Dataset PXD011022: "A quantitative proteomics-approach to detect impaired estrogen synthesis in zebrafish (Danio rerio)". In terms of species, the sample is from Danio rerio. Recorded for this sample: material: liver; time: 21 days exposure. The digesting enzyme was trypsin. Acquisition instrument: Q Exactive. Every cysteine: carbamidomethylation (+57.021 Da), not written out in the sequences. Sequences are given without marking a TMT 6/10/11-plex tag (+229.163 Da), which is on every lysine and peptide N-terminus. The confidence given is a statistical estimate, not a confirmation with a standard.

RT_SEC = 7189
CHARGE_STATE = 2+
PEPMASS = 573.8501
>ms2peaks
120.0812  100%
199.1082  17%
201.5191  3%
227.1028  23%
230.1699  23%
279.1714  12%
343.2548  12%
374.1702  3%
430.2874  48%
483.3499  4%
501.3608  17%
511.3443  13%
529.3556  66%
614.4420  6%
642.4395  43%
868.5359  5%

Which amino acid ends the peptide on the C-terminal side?
Leucine or isoleucine (L/I)

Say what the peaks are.
* 279.1714 = y2+
* 343.2548 = b1+
* 430.2874 = b2+
* 529.3556 = b3+
* 642.4395 = b4+
* 868.5359 = b6+
* 511.3443 = b3-H2O+
* 501.3608 = a3+
* 614.4420 = a4+
* 199.1082 = int PE-CO
* 227.1028 = int PE
* 374.1702 = int PEF
* 120.0812 = Imm-F
* 230.1699 = tag ion

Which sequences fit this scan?
LSVIPEFL
Confidence: 99%

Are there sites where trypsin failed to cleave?
It has none.

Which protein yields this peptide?
Lipase (lipf, Q7ZTR9), residues 214 to 221.

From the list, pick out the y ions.
y2.

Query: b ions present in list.
b1, b2, b3, b4 and b6.